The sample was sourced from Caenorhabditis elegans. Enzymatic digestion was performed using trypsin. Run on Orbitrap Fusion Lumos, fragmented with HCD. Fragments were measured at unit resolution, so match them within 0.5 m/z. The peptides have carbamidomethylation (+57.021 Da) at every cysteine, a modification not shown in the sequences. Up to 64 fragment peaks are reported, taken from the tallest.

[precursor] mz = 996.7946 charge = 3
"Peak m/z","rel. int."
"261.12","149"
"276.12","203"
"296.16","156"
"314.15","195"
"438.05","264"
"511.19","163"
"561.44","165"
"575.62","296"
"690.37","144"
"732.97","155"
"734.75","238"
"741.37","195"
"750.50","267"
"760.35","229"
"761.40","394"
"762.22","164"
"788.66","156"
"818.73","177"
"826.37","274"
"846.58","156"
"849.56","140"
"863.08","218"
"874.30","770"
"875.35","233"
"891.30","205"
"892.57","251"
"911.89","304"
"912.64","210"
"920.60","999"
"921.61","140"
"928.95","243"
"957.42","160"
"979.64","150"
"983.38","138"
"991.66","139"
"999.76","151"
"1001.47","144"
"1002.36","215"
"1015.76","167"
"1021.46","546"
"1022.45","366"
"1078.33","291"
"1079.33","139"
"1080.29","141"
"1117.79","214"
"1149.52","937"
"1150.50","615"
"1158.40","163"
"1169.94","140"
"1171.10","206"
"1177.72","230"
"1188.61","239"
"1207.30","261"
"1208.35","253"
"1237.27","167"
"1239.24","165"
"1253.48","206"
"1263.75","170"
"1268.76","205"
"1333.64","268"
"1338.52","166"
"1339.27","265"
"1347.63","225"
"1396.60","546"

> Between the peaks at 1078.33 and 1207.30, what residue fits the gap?
The step is 128.97; glutamate (E) has residue mass 129.04 and matches it.

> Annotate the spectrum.
276.12 a2, 296.16 y2, 511.19 b8²⁺, 690.37 b5, 750.50 y6, 761.40 b6, 762.22 b6+i, 826.37 b14²⁺, 874.30 b7, 875.35 b7+i, 891.30 b15²⁺, 920.60 y17²⁺ or y8, 999.76 b17²⁺, 1021.46 b8, 1022.45 b8+i, 1078.33 y10, 1079.33 y10+i, 1149.52 b9, 1150.50 b9+i, 1188.61 b21²⁺, 1207.30 y11, 1253.48 b22²⁺, 1333.64 b11, 1338.52 y12, 1347.63 b24²⁺

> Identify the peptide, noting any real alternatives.
- FRCPEALFQPSFLGMESAGIHETSYN (99%)

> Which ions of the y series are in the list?
y2, y6, y10, y11 and y12.